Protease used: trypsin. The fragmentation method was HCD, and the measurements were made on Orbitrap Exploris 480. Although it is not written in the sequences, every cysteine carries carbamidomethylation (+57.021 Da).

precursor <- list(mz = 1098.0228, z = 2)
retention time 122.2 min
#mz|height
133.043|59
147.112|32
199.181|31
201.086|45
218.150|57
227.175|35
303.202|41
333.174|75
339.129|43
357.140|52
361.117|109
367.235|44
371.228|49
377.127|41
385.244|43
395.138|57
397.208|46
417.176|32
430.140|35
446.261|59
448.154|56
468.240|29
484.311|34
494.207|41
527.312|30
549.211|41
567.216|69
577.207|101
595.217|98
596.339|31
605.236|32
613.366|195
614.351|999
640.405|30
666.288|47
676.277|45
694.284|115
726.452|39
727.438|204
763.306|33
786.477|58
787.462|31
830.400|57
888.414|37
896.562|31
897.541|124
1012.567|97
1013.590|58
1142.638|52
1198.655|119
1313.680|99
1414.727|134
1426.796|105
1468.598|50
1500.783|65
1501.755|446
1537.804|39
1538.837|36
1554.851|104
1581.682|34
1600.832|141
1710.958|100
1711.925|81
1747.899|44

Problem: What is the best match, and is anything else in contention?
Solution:
* AECSFVSTDWDGIIPALN[+0.9840]AK, almost certain

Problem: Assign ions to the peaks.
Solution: 133.043 = imm(C(cam)); 147.112 = y1; 199.181 = int II-CO; 201.086 = b2; 218.150 = y2; 227.175 = int II; 333.174 = y3; 361.117 = b3; 377.127 = int CSF-H2O; 395.138 = int CSF; 397.208 = int PALN[+0.9840]; 430.140 = b4-H2O; 446.261 = y4; 448.154 = b4; 494.207 = int CSFV; 577.207 = b5-H2O; 595.217 = b5; 614.351 = y6; 666.288 = a6; 676.277 = b6-H2O; 694.284 = b6; 727.438 = y7; 763.306 = b7-H2O; 897.541 = y9; 1012.567 = y10; 1198.655 = y11; 1313.680 = y12; 1414.727 = y13; 1468.598 = b13; 1501.755 = y14; 1581.682 = b14; 1600.832 = y15; 1747.899 = y16

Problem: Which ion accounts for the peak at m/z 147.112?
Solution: m/z 147.112 = y1; the last residue (K), charge 1+.

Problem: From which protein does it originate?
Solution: Solute-binding component of ABC transporter (RL2753, Q1MFN2, Rhizobium johnstonii), residues 67 to 86; it is shared, with other genes numbering 11.

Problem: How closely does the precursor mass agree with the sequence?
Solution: Theory gives m/z 1098.0199; the error is then +2.6 ppm.